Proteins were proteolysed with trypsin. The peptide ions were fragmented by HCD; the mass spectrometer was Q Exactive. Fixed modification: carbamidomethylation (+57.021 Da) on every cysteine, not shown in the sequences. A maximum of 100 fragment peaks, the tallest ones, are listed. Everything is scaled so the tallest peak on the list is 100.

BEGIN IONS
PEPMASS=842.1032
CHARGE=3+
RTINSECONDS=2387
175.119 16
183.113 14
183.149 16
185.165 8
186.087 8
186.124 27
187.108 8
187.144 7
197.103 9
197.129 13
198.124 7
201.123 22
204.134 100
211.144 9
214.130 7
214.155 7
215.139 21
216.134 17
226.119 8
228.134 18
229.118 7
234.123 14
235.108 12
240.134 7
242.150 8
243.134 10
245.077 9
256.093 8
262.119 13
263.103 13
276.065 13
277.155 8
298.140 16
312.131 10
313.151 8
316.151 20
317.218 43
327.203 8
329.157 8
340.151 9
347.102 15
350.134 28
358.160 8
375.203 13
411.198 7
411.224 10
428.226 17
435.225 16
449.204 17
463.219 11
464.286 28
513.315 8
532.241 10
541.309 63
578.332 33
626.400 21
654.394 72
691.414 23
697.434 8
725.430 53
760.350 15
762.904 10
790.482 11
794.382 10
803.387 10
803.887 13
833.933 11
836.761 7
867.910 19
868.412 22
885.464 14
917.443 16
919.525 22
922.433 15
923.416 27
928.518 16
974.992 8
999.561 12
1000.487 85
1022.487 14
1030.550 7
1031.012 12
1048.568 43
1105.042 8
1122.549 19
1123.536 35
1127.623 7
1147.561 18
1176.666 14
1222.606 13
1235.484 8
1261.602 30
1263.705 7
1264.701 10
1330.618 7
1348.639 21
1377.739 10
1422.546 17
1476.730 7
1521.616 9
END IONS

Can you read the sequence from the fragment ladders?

The precursor m/z of 842.1032 at charge 3+ translates to a neutral mass of 2523.288 Da.

Reading from the C-terminal end, the y series starts at water plus a proton (19.018):
y2 204.134: +185.116 = a gap (could be G + K, in either order)
y3 317.218: +113.084 = L/I
y4 464.286: +147.068 = F
y5 578.332: +114.046 = N
y6 691.414: +113.082 = L/I
y7 790.482: +99.068 = V
y8 919.525: +129.043 = E
y9 1048.568: +129.043 = E
y10 1176.666: +128.098 = K
y11 1263.705: +87.039 = S
y12 1377.739: +114.034 = N
Mass difference, last y ion to MH+: 1146.56 = an unresolved gap

b series, N-terminal end first, starting from the mass of a proton (1.007):
b2 214.130: +213.123 = a gap (could be G + R, or N + V, in either order)
b3 329.157: +115.027 = D
b4 428.226: +99.069 = V
b5 541.309: +113.083 = L/I
b6 654.394: +113.085 = L/I
b7 725.430: +71.036 = A
b8 885.464: +160.034 = C(+57.02)
b9 1000.487: +115.023 = D
b10 1147.561: +147.074 = F
b11 1261.602: +114.041 = N
b12 1348.639: +87.037 = S
b13 1476.730: +128.091 = K

Together the steps give {213.123}DVLLACDFNSKEEVLNFL{185.116}, with each open stretch written as its mass. Read L as L or I.

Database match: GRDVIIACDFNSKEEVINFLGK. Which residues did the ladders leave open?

GR weighs 213.123, for the gap of 213.123.
GK weighs 185.116, for the gap of 185.116.
Its calculated mass is 2523.279 Da, and the precursor gives 2523.288.

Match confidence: 0.99
Annotation: y2 (204.134); y3 (317.218); y4 (464.286); y5 (578.332); y6 (691.414); y7 (790.482); y8 (919.525); y9 (1048.568); y10 (1176.666); y11 (1263.705); y12 (1377.739); y13++ (762.904); b2 (214.130); b3 (329.157); b4 (428.226); b5 (541.309); b6 (654.394); b7 (725.430); b8 (885.464); b9 (1000.487); b10 (1147.561); b11 (1261.602); b12 (1348.639); b13 (1476.730); b14++ (803.387); b15++ (867.910); b16++ (917.443); b18++ (1031.012); y2-H2O (186.124); y2-NH3 (187.108); y9-H2O (1030.550); b2-NH3 (197.103); b3-NH3 (312.131); b4-NH3 (411.198); b12-H2O (1330.618); b14-H2O++ (794.382); b18-NH3++ (1022.487); a5 (513.315); a6 (626.400); a7 (697.434); SK-H2O internal (198.124); EV-CO internal (201.123); SK internal (216.134); IN internal (228.134); EV internal (229.118); FN-CO internal (234.123); DF-CO internal (235.108); FN internal (262.119); DF internal (263.103); CD internal (276.065); VIN internal (327.203); EEV-H2O internal (340.151); ACD internal (347.102); EEV internal (358.160); INF internal (375.203); b14++ isotope (803.887); b15++ isotope (868.412); y11 isotope (1264.701)